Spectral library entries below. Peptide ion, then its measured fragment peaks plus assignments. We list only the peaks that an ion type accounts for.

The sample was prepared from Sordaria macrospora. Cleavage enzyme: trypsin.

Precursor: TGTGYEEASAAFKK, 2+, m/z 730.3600
120.081/5 imm(F)
129.102/55 y1-H2O
131.082/9 a2
136.075/27 imm(Y)
147.113/45 y1
159.077/33 b2
193.097/10 int. GY-CO
221.092/7 int. GY
242.113/7 b3-H2O
257.196/3 y2-H2O
260.124/11 b3
275.207/23 y2
276.169/14 int. FK
293.112/5 int. YE
299.135/21 b4-H2O
304.129/4 int. TGY-H2O
317.145/9 b4
322.139/7 int. TGY
422.275/20 y3
462.197/18 b5-H2O
480.209/9 b5
493.315/16 y4
564.352/13 y5
572.284/6 y10²⁺
591.240/12 b6-H2O
600.796/12 y11²⁺
642.315/14 y12-H2O²⁺
651.373/30 y6
670.825/4 y13-H2O²⁺
679.827/4 y13²⁺
720.282/4 b7-H2O
721.353/14 p-H2O²⁺
722.416/53 y7
791.318/9 b8-H2O
833.443/11 y8-H2O
851.464/64 y8
962.496/16 y9-H2O
980.504/100 y9
1020.415/4 b11-H2O
1143.572/39 y10
1200.586/52 y11
1301.618/8 y12
Chance of being right: 99%

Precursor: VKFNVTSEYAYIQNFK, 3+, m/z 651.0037
147.113/15 y1
171.077/3 int. TS-H2O
189.087/4 int. TS
199.070/4 int. SE-H2O
201.123/6 int. VT
207.113/20 int. YA-CO
217.081/3 int. SE
228.169/4 b2
234.124/3 int. FN-CO
235.107/10 int. YA
243.108/6 int. QN
262.119/11 int. FN
277.151/4 y2-NH3
294.181/9 y2
361.187/4 int. FNV
375.242/4 b3
391.196/6 y3-NH3
408.224/25 y3
472.255/3 b4-NH3
489.282/4 b4
518.273/22 y4-H2O
519.258/42 y4-NH3
536.283/47 y4
588.348/6 b5
649.367/89 y5
776.425/5 b7
812.429/100 y6
883.468/67 y7
888.445/4 b8-NH3
905.473/45 b8
1046.518/24 y8
1068.526/7 b9
1122.532/4 b10-NH3
Chance of being right: 99%

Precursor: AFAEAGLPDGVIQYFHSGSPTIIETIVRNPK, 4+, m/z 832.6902
244.165/7 y2
258.109/8 int. EAG
270.108/12 int. PDG
272.124/22 int. AEA
290.150/26 b3
329.145/9 int. AEAG
341.181/20 y3-NH3
348.154/4 int. FAE
358.207/5 y3
369.177/29 int. PDGV
371.192/3 int. EAGL
391.198/7 a4
419.192/14 b4
462.235/3 a5
482.263/14 int. PDGVI
490.226/3 b5
514.313/6 y4
519.254/3 a6
529.245/3 b6-H2O
547.252/14 b6
610.318/11 int. PDGVIQ
613.379/13 y5
632.342/7 a7
642.321/5 b7-H2O
660.333/12 b7
690.913/4 y12²⁺
726.460/8 y6
827.512/18 y7
890.154/36 y24³⁺
939.523/5 y8-NH3
956.553/32 y8
1021.531/3 y18-NH3²⁺
1069.638/29 y9
1150.628/15 y20²⁺
1151.121/26 y20²⁺ M+1
1182.716/5 y10
1286.173/5 y23²⁺
1380.821/12 y12
1524.864/13 y14
1611.897/32 y15
1748.961/44 y16
1896.026/40 y17
2059.097/41 y18
2169.128/33 y19-H2O
2187.153/37 y19
2456.323/26 y22
2650.386/25 y24-H2O
2668.376/100 y24
Chance of being right: 99%